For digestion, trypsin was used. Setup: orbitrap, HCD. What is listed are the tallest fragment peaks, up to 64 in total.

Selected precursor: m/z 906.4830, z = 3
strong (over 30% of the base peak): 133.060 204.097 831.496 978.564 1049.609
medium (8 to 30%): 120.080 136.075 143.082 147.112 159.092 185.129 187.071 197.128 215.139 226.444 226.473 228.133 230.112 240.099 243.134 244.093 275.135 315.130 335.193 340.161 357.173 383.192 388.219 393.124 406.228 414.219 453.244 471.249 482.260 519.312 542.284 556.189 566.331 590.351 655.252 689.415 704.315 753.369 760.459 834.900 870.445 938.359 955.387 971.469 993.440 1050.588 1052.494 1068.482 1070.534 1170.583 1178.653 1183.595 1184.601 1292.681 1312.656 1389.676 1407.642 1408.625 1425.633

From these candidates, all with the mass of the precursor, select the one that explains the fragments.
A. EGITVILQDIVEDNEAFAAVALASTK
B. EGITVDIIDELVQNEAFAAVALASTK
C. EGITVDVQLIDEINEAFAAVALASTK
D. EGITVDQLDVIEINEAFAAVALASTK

It is D, EGITVDQLDVIEINEAFAAVALASTK.

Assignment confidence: very strong, 99%
Fragment ions:
147.11,y1 +K
335.19,y3 +ST
406.23,y4 +A
519.31,y5 +L
590.35,y6 +A
689.42,y7 +V
760.46,y8 +A
831.50,y9 +A
978.56,y10 +F
1049.61,y11 +A
1178.65,y12 +E
1292.68,y13 +N
187.07,b2 +EG
971.47,b9
1070.53,b10 +V
1312.66,b12 +IE
159.09,y3-H2O++
388.22,y4-H2O
383.19,b4-H2O
482.26,b5-H2O
315.13,int NEA
120.08,immonium F